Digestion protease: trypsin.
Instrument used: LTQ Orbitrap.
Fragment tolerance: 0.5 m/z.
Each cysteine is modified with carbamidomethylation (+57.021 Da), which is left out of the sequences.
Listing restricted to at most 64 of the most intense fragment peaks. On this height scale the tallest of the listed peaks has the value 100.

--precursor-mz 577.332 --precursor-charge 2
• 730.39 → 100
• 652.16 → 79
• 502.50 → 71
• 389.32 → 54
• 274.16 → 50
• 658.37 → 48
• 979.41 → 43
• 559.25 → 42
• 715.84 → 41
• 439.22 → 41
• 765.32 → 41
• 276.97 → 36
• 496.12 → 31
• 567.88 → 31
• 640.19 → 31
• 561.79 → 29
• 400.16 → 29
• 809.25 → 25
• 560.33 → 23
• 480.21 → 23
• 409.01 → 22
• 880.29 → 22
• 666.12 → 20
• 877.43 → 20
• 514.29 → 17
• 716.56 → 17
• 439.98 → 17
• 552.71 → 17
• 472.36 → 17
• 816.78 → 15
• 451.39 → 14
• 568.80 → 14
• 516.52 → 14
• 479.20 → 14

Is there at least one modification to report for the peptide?
Yes, modified as follows: cyclisation to pyroglutamate on the N-terminus.

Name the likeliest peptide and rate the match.
- (pyro)-QLIASGVLDVR (99%)

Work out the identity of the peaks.
y2	274.16
y3	389.32
b4	409.01
b5-NH3	479.20
b5	496.12
parent-H2O 2+	567.88
b7	652.16
y6	658.37
b8	765.32
b9	880.29
b10	979.41